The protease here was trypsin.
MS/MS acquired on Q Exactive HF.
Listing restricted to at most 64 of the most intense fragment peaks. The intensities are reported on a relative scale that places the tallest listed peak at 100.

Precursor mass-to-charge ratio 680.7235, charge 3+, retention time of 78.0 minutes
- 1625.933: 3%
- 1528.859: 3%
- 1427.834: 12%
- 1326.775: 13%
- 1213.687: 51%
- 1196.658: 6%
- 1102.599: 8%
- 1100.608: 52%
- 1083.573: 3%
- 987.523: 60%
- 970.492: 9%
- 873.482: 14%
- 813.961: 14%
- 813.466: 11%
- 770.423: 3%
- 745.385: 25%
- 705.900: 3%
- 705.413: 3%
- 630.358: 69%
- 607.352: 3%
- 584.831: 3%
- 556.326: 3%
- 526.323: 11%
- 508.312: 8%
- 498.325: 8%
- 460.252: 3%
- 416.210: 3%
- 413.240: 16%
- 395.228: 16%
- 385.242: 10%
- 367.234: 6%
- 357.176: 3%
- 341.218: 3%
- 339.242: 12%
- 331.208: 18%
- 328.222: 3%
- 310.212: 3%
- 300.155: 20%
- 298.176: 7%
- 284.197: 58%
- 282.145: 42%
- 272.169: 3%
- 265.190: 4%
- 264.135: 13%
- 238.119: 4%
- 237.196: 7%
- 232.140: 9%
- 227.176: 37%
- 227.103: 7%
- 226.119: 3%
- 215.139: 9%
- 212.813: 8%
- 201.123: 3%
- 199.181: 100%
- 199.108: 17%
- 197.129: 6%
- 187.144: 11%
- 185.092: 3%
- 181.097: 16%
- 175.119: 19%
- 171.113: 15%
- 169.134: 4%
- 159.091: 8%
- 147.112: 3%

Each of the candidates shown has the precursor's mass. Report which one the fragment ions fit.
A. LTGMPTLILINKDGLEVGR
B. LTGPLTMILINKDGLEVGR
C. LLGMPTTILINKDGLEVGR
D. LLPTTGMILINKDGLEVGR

Chosen: C (LLGMPTTILINKDGLEVGR). b and y ions matched to peaks: 14 for A, 14 for B, 19 for C and 15 for D.

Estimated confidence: confident
Fragment annotation:
y(1): 175.12
y(2): 232.14
y(3): 331.21
y(4): 460.25
y(6): 630.36
y(7): 745.39
y(8): 873.48
y(9): 987.52
y(10): 1100.61
y(11): 1213.69
y(11)^2+: 607.35
y(12): 1326.78
y(13): 1427.83
y(14): 1528.86
y(15): 1625.93
y(15)^2+: 813.47
b(2): 227.18
b(3): 284.20
b(13)^2+: 705.90
y(9)-17: 970.49
y(10)-17: 1083.57
y(11)-17: 1196.66
y(13)-18^2+: 705.41
a(2): 199.18
internal LG: 171.11
internal PT-18: 181.10
internal TI-28: 187.14
internal TI-18: 197.13
internal PT: 199.11
internal TI: 215.14
internal PTT-18: 282.15
internal PTT: 300.16
internal TIL-18: 310.21
internal TIL: 328.22
internal LIN: 341.22
internal PTTI: 413.24
internal PTTIL: 526.32
y(15)^2+ isotope: 813.96